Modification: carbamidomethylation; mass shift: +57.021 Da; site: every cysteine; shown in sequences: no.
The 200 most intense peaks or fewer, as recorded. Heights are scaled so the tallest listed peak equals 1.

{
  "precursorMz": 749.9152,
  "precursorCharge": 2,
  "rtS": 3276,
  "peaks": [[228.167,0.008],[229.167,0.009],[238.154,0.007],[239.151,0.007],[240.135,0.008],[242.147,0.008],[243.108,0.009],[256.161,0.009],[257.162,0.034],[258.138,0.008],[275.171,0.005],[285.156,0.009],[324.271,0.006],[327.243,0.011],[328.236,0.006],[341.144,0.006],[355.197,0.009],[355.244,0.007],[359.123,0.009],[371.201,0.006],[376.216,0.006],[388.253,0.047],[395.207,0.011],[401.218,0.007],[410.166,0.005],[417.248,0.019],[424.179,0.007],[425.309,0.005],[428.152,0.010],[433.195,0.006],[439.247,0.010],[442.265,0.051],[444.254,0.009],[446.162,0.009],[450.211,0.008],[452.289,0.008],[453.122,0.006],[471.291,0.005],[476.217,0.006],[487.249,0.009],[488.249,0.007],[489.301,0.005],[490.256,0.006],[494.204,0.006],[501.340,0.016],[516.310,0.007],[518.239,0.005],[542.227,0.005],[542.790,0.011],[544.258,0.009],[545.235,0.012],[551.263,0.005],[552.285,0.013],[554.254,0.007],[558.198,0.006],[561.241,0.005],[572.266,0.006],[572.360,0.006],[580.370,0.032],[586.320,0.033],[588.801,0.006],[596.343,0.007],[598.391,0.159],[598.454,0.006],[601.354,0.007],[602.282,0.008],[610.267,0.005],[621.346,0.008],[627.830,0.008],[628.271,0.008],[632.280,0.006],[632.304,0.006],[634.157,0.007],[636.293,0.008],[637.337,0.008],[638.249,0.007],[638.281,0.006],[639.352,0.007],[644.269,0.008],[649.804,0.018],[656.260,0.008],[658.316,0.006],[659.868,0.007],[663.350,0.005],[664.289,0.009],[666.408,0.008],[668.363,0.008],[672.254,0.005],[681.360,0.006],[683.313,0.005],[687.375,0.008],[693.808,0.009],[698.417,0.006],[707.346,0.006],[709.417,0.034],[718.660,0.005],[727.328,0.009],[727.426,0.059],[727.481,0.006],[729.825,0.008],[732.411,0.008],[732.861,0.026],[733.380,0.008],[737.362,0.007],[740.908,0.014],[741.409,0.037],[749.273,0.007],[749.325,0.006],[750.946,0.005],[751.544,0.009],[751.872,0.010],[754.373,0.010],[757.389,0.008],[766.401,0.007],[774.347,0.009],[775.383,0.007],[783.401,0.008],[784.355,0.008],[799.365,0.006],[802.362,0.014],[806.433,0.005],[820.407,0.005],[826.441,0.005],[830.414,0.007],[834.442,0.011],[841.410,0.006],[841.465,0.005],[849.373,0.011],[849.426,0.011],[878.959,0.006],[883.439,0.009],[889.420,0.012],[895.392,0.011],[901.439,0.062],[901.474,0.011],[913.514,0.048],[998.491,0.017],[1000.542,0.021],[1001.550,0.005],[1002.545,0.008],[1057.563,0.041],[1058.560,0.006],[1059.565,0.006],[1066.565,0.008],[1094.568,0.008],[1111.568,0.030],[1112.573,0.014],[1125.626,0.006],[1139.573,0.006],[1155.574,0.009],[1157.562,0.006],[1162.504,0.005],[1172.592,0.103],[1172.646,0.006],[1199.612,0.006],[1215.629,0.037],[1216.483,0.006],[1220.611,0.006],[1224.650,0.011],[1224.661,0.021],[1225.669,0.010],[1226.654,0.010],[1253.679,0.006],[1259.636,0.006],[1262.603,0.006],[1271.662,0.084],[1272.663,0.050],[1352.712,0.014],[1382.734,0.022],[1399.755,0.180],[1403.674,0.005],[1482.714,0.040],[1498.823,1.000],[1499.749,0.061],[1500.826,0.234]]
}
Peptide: VKVDGSWEPLLQK
Chance of being right: 99%
PTMs: none
Calculated monoisotopic mass: 1497.8191 Da
Mass error: -2.2 ppm
Intensity explained: 61%
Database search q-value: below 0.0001
Precursor neutral mass: 1497.816 Da
Stretches of unproven order: none
Interpreted peaks:
* 228.167 = b2
* 257.162 = y2-H2O
* 275.171 = y2
* 327.243 = b3
* 388.253 = y3
* 442.265 = b4
* 452.289 = int. PLLQ
* 501.340 = y4
* 586.320 = b6
* 598.391 = y5
* 709.417 = y6-H2O
* 727.426 = y6
* 740.908 = precursor-H2O 2+
* 741.409 = precursor-NH3 2+
* 883.439 = b8-H2O
* 901.439 = b8
* 913.514 = y7
* 998.491 = b9
* 1000.542 = y8
* 1001.550 = y8 isotope
* 1057.563 = y9
* 1058.560 = y9 isotope
* 1059.565 = y9 2nd isotope
* 1111.568 = b10
* 1112.573 = b10 isotope
* 1155.574 = y10-NH3
* 1172.592 = y10
* 1224.661 = b11
* 1225.669 = b11 isotope
* 1271.662 = y11
* 1272.663 = y11 isotope
* 1352.712 = b12
* 1382.734 = y12-NH3
* 1399.755 = y12
* 1498.823 = precursor

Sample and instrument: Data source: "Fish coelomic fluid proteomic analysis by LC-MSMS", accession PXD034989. The digest was prepared with trypsin. The instrument used was timsTOF Pro.